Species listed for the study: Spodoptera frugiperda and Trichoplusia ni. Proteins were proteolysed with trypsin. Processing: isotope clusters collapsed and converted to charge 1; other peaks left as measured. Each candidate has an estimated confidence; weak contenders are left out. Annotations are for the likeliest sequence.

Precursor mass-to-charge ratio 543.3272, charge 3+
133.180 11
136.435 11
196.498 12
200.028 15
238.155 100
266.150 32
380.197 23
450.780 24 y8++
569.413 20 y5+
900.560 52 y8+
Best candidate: TVTDVLVPSFPILVK
Assignment confidence: uncertain
Measured neutral mass: 1626.960 Da